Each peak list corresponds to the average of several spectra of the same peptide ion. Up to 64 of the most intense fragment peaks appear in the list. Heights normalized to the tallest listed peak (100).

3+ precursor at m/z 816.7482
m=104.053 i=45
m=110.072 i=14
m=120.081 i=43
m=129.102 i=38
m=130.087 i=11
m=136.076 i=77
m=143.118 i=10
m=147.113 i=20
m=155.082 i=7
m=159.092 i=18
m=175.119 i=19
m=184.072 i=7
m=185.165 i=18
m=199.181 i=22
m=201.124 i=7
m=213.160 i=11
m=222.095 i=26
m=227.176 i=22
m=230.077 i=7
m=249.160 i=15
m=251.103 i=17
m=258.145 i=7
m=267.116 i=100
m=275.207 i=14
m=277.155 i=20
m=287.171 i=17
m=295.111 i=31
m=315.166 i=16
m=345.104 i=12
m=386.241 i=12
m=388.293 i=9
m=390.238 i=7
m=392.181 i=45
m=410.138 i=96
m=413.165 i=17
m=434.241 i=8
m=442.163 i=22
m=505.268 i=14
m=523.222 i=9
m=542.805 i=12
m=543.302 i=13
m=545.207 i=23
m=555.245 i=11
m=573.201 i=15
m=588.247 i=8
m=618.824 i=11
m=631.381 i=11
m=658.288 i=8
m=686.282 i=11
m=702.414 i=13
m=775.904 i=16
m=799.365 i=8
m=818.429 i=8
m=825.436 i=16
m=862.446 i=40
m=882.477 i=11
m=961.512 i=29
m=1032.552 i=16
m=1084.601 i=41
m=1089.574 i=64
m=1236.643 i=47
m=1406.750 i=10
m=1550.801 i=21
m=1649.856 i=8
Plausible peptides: {"MYDYIIVGSGLFGAVC[Carbamidomethyl]ANELKK": "confident, 99%"}
Modifications: carbamidomethylation on C16
Calculated monoisotopic mass: 2447.2229 Da
Bonds covered: 17 of 21
Source protein: UDP-galactopyranose mutase (glf, P37747)
Organism: Escherichia coli
Assigned peaks:
- a2+, 267.12
- b3+, 410.14
- imm. Y, 136.08
- y10+, 1089.57
- y11+, 1236.64
- internal DYI, 392.18
- imm. M, 104.05
- imm. F, 120.08
- y7+, 862.45
- y1-H2O+, 129.10
- b2+, 295.11
- y8+, 961.51
- a4+, 545.21
- internal II, 227.18
- internal YDY, 442.16
- internal II-CO, 199.18
- y15+, 1550.80
- y1+, 147.11
- internal YI, 277.16
- internal IV-CO, 185.17
- internal GSGL, 315.17
- y16++, 825.44
- y9+, 1032.55
- y15++, 775.90
- internal YI-CO, 249.16
- b4+, 573.20
- internal DYII, 505.27
- y2+, 275.21
- y6+, 702.41
- y1-NH3+, 130.09
- y5+, 631.38
- internal YDYI, 555.25
- y11++, 618.82
- internal IV, 213.16
- b5+, 686.28
- y13+, 1406.75
- y3+, 388.29
- b6+, 799.37
- y16+, 1649.86
- a5+, 658.29
- internal YII, 390.24
- internal SGL, 258.15

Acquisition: The biological material was derived from Escherichia coli. Fragmentation was carried out by HCD.